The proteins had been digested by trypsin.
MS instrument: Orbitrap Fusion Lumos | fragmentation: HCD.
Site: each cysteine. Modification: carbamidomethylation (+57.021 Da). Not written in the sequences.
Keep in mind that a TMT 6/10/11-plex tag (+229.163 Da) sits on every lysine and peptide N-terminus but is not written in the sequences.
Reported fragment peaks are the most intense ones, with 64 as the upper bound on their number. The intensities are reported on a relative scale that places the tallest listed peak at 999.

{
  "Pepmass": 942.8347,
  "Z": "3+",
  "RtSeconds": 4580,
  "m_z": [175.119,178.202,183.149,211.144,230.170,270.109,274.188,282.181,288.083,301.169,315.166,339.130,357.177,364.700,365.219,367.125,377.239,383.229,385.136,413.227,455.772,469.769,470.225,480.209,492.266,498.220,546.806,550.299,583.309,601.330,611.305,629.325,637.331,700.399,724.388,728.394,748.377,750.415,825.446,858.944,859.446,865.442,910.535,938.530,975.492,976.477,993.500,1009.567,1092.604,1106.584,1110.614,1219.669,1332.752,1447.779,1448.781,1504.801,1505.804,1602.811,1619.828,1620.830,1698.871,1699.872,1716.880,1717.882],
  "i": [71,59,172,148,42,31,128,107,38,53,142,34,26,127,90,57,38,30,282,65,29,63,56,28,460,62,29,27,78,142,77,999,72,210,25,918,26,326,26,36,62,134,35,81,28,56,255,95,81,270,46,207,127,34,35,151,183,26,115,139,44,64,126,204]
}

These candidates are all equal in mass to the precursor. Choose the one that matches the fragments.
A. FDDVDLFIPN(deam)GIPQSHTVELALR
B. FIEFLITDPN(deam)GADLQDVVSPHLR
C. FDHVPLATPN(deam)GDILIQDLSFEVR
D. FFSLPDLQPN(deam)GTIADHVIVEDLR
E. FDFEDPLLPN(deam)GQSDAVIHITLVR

Result: C, FDHVPLATPN(deam)GDILIQDLSFEVR.

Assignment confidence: 98%
Peak assignments: 175.12 = y1, 274.19 = y2, 550.30 = y4, 637.33 = y5, 750.42 = y6, 865.44 = y7, 993.50 = y8, 1106.58 = y9, 1219.67 = y10, 1332.75 = y11, 1447.78 = y12, 724.39 = y12++, 1504.80 = y13, 1619.83 = y14, 1716.88 = y15, 858.94 = y15++, 377.24 = b1, 492.27 = b2, 629.33 = b3, 315.17 = b3++, 728.39 = b4, 364.70 = b4++, 825.45 = b5, 413.23 = b5++, 938.53 = b6, 469.77 = b6++, 1009.57 = b7, 1110.61 = b8, 975.49 = y8-H2O, 976.48 = y8-NH3, 1602.81 = y14-NH3, 1698.87 = y15-H2O, 1092.60 = b8-H2O, 546.81 = b8-H2O++, 601.33 = a3, 700.40 = a4, 910.54 = a6, 183.15 = PL-CO internal, 211.14 = PL internal, 270.11 = PN(deam)G internal, 282.18 = PLA internal, 288.08 = N(deam)GD internal, 357.18 = IQD internal, 383.23 = PLAT internal, 385.14 = PN(deam)GD internal, 498.22 = PN(deam)GDI internal, 611.31 = PN(deam)GDIL internal, 230.17 = whole tag, 859.45 = y15++ iso1, 1448.78 = y12 iso1, 1505.80 = y13 iso1, 1620.83 = y14 iso1, 1699.87 = y15-H2O iso1, 1717.88 = y15 iso1